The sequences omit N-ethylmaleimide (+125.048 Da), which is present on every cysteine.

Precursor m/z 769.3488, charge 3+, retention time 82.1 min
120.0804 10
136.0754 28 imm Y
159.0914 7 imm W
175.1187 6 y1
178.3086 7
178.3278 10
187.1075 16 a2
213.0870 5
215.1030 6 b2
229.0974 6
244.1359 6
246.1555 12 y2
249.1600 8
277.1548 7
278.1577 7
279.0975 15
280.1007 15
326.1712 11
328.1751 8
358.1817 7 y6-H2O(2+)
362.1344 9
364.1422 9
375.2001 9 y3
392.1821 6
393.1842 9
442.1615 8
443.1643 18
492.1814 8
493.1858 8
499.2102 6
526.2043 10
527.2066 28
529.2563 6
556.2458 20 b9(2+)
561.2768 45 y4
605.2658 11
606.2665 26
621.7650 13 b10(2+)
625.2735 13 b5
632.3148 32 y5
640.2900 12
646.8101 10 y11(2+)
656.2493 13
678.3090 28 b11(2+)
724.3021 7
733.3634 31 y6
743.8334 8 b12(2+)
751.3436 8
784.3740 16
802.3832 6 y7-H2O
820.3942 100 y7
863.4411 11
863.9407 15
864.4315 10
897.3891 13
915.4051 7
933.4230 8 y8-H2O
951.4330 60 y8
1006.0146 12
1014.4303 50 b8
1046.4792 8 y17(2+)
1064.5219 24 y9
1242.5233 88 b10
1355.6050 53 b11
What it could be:
#1 DVSWHPYEPMLMSTAWEAR (almost certain)
Error: -2.2 ppm | Intensity explained: 63% | Bond coverage: 13 of 18 | Protein match: BY PROTMAP: gi|472582587|gb|EMS20265.1| WD repeat protein [Rhodosporidium toruloides NP11] gi|647399093|emb|CDR43533.1| RHTO0S08e02740g1_1 [Rhodosporidium toruloides] (FGENESH: predicted gene_5.367, A0A0K3CIB8) | Observed mass: 2305.025 Da

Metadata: Organisms in this study: Yarrowia lipolytica and Rhodotorula toruloides. Conditions of this sample: strain: IFO0880; material: cells; method: label-free data-dependent acquisition, Orbitrap Fusion Lumos. Cleavage enzyme: trypsin. Which fragmentation method? HCD.